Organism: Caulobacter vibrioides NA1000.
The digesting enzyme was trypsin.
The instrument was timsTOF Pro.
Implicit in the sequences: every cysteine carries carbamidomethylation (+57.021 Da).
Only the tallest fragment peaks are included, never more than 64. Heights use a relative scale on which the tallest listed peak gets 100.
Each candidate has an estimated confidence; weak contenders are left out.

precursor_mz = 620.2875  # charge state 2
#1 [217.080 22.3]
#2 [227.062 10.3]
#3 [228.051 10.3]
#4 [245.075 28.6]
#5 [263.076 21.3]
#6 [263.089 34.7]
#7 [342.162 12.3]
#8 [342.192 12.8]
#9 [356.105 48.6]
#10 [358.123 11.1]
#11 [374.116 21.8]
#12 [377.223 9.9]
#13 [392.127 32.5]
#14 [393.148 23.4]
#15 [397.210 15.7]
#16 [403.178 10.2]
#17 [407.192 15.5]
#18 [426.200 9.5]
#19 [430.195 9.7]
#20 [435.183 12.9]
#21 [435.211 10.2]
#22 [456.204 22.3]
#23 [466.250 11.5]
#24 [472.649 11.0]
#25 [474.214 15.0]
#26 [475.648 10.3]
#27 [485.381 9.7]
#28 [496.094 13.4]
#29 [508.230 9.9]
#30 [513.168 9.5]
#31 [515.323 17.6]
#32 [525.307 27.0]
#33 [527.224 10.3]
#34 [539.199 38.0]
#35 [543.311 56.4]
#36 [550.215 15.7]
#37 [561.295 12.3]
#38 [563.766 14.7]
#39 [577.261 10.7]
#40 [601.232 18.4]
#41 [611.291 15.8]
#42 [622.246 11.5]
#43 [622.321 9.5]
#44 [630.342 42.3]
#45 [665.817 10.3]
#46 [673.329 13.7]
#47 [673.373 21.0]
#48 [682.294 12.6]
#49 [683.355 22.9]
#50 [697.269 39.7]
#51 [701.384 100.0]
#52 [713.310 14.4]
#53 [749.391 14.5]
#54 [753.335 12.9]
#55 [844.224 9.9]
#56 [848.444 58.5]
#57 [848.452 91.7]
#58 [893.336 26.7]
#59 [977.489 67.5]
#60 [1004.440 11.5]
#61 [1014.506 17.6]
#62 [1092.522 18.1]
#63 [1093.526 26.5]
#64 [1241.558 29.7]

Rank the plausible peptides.
  KVDTVSAFEDE (confidence 99%)

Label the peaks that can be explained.
y2 = 263.089, y3 = 392.127, y4 = 539.199, y6 = 697.269, b5 = 543.311, b6 = 630.342, b7 = 701.384, b8 = 848.452, b9 = 977.489, b10 = 1092.522, y2-H2O = 245.075, y3-H2O = 374.116, b5-H2O = 525.307, b7-H2O²⁺ = 342.192, a5 = 515.323, prec-H2O²⁺ = 611.291